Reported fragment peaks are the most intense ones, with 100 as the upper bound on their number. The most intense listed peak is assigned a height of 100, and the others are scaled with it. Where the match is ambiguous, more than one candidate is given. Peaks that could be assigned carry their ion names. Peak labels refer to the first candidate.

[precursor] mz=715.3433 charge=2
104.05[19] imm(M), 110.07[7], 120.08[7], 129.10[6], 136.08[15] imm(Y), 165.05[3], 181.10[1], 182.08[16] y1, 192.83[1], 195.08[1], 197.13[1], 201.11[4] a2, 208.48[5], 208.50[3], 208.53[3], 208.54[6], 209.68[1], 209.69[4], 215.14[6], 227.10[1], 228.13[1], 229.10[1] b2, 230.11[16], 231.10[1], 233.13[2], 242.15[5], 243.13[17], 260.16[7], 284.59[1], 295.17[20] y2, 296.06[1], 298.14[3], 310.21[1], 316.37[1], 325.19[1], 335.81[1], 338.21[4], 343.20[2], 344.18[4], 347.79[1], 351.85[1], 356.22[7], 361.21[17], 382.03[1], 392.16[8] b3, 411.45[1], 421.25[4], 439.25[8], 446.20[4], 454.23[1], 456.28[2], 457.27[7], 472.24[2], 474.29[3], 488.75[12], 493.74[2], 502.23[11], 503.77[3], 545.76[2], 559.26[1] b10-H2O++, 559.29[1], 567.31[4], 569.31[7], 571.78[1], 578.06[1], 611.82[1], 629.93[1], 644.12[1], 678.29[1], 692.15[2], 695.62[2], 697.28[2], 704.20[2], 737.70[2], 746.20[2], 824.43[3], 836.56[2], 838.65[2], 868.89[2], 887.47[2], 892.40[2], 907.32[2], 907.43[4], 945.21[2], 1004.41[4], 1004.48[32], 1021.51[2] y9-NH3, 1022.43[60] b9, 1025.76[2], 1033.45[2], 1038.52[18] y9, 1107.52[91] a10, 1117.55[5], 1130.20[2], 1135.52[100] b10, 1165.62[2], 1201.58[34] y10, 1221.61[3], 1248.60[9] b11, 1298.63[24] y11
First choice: MPYGSRENSLLY
Match probability: 0.99
PTMs: none; Elemental formula: C63H96N16O20S; Theoretical neutral mass: 1428.6708 Da; Mass error: +0.9 ppm; Explained intensity: 57%; Bonds covered: 6 of 11; Protein match: Dipeptidyl peptidase 9 (DPP9, Q86TI2); Measured neutral mass: 1428.672 Da; Stretches of unproven order: G4-S9

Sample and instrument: Taxonomy: Homo sapiens. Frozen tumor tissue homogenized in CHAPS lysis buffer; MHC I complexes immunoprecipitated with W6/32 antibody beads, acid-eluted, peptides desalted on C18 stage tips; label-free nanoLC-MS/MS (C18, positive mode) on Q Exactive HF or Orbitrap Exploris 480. No protease was added before measurement.